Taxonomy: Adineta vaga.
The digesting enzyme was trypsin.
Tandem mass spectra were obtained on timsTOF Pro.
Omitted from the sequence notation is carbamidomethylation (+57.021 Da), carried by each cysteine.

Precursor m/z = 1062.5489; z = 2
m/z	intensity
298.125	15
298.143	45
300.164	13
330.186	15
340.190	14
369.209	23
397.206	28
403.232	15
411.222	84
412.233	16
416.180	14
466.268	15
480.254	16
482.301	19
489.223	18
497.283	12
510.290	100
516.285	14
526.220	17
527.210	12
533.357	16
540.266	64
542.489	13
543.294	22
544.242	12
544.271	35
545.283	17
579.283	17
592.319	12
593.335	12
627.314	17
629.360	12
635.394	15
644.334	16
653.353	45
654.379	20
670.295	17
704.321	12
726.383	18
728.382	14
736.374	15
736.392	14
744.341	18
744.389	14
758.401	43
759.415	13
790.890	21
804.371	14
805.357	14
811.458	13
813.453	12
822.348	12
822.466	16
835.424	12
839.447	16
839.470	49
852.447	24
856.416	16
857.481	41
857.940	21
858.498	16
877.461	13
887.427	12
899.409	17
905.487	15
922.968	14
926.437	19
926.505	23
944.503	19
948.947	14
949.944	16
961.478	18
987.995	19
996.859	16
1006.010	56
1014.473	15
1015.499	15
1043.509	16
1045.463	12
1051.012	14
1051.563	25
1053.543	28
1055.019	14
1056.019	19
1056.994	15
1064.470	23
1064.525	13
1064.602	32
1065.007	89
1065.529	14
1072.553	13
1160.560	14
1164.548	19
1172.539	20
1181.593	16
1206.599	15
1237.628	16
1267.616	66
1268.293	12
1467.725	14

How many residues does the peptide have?
Peptide length = 19 residues.

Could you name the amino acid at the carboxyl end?
K (lysine).

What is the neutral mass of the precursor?
Computed: 2123.083 Da. Method: (m/z − 1.00728) × 2.

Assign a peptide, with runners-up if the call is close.
IPAEVFTVSQAEQAIEYTK
Conf.: secure
Also possible: none

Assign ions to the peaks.
540.266  y4
653.353  y5
852.447  y7
1267.616  y11
1467.725  y13
1006.010  y18^2
411.222  b4
510.290  b5
758.401  b7
857.481  b8
944.503  b9
1072.553  b10
835.424  y7-NH3
948.947  y17-NH3^2
839.470  b8-H2O
926.505  b9-H2O
1053.543  precursor-H2O^2
397.206  PAEV internal
416.180  SQAE internal
544.271  PAEVF internal